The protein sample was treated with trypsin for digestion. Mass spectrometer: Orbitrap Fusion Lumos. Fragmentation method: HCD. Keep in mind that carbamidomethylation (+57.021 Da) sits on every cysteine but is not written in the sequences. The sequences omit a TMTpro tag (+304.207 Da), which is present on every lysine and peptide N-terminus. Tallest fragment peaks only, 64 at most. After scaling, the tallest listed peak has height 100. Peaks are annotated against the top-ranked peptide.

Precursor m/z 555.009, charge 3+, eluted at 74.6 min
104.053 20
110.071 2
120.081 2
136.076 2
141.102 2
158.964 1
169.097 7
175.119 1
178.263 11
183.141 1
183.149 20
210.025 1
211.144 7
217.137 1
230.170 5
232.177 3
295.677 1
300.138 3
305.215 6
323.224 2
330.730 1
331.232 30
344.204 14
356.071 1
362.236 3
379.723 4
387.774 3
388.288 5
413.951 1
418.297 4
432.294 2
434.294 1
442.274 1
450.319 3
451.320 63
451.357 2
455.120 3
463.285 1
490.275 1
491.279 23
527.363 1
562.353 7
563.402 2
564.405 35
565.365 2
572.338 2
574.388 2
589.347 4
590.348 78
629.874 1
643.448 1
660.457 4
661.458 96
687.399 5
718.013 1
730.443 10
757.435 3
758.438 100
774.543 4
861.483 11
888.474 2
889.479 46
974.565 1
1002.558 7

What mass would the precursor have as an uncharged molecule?
M = (m/z − 1.00728) × 3 = 1662.005 Da.

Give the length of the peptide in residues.
Peptide length = 10 residues.

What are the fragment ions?
451.320 is y1 +K, 564.405 is y2 +L, 661.458 is y3 +P, 331.232 is y3++, 774.543 is y4 +L, 387.774 is y4++, 362.236 is b1 +G, 491.279 is b2 +E, 590.348 is b3 +V, 687.399 is b4 +P, 758.438 is b5 +A, 889.479 is b6 +M, 1002.558 is b7 +L, 434.294 is y1-NH3, 643.448 is y3-H2O, 572.338 is b3-H2O, 463.285 is a2, 562.353 is a3, 730.443 is a5, 861.483 is a6, 974.565 is a7, 141.102 is internal-PA-CO, 169.097 is internal-PA, 183.149 is internal-LP-CO, 211.144 is internal-LP, 300.138 is internal-PAM, 104.053 is imm(M), 305.215 is cleaved tag

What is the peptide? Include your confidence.
1. GEVPAMLPLK	99%

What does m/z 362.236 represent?
The ion at m/z 362.236 is b1, corresponding to the first residue (G), charge 1+.

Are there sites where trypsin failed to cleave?
Count: 0.